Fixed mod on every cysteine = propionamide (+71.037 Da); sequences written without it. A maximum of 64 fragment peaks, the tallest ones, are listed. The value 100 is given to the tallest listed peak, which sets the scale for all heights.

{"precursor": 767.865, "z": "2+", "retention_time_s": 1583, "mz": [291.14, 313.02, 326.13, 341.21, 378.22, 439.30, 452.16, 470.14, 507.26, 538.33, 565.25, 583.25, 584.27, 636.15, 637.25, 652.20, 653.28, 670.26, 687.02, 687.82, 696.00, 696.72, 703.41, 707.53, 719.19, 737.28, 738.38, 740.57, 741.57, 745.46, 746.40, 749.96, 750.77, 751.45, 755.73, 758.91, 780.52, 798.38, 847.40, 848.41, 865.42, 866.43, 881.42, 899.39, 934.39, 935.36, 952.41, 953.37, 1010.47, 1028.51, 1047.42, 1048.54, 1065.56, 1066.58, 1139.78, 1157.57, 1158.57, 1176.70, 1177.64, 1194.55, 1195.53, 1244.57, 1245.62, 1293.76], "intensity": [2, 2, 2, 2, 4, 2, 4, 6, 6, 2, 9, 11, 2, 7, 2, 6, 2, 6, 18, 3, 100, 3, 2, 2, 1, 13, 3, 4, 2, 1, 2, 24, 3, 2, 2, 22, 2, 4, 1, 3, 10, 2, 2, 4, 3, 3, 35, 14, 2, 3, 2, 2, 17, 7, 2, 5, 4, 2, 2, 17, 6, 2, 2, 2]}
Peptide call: GSPVELSQTEESSGK
How sure: 99%
Alternatives: -
Intensity explained: 82% | Bond coverage: 10 of 14 | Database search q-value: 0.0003 | Stretches of unproven order: G1-S2, P3-V4, S13-K15
Explained peaks:
291.14: y3
341.21: b4
378.22: y4
452.16: b5-18
470.14: b5
507.26: y5
565.25: b6-18
583.25: b6
584.27: b6 M+1
636.15: y6
637.25: y6 M+1
670.26: b7
687.02: y13-18^2
696.00: y13^2
737.28: y7
738.38: y7 M+1
758.91: precursor-18^2
780.52: b8-18
798.38: b8
848.41: y8-17
865.42: y8
866.43: y8 M+1
881.42: b9-18
899.39: b9
934.39: y9-18
952.41: y9
953.37: y9 M+1
1010.47: b10-18
1028.51: b10
1047.42: y10-18
1065.56: y10
1066.58: y10 M+1
1157.57: b11
1158.57: b11 M+1
1194.55: y11
1195.53: y11 M+1
1244.57: b12
1245.62: b12 M+1

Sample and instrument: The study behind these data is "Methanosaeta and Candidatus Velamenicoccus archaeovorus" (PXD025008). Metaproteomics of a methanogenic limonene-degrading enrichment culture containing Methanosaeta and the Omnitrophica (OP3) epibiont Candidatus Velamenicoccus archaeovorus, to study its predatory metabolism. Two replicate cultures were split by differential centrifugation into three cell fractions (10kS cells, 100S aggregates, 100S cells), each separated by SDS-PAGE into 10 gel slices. Recorded for this sample: run type: fraction series; organism: Methanosaeta and Candidatus Velamenicoccus archaeovorus (enrichment culture); material: cells; medium: methanogenic medium with limonene as carbon source; fraction: gel slice 02. The peptides result from digestion with trypsin. These are CID spectra acquired on LTQ Orbitrap Velos. Fragments were measured at unit resolution, so match them within 0.5 m/z.